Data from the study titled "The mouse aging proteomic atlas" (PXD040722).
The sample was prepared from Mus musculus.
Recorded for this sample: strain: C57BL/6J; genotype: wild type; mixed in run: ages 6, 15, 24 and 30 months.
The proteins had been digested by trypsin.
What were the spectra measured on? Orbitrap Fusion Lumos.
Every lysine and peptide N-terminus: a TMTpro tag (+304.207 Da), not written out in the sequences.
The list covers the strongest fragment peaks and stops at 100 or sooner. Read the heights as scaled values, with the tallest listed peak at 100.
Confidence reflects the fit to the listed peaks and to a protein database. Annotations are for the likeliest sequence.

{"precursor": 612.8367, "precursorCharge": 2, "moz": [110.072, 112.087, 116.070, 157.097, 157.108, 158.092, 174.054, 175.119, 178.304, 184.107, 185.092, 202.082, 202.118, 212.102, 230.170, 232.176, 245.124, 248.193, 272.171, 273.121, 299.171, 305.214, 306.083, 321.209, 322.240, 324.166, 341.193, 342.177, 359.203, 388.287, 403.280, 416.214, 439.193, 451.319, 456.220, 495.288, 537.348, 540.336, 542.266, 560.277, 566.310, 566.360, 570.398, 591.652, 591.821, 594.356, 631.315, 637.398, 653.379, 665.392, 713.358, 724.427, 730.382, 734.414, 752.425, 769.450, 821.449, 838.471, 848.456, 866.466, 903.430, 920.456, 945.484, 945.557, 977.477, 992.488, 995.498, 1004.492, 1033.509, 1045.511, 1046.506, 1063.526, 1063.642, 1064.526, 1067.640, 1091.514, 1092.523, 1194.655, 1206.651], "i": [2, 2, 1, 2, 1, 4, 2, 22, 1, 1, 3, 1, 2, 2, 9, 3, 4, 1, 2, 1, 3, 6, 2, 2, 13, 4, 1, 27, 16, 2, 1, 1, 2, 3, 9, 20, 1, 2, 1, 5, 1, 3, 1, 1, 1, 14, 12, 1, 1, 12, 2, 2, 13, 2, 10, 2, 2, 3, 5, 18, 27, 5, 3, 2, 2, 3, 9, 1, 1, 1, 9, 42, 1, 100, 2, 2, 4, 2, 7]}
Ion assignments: Imm-R-NH3 (112.09), y1-H2O+ (157.11), y1-NH3+ (158.09), y1+ (175.12), y2-NH3+ (245.12), internal ASN (273.12), tag ion (305.21), y3-H2O+ (341.19), y3-NH3+ (342.18), y3+ (359.20), y4-NH3+ (456.22), b1+ (495.29), y5-H2O+ (542.27), y5+ (560.28), a2+ (566.36), b2+ (594.36), y6+ (631.32), a3+ (637.40), b3+ (665.39), y7-NH3+ (713.36), a4+ (724.43), y7+ (730.38), b4-H2O+ (734.41), b4+ (752.43), a5+ (838.47), b5-H2O+ (848.46), b5+ (866.47)
Ranking:
1) W(kyn)VASNPSR, probability 0.90
Modifications: oxidation to kynurenine on W1 | Error: +0.4 ppm | Matched intensity: 42% | Bonds covered: 6 of 7 | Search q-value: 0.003 | Neutral mass: 1223.659 Da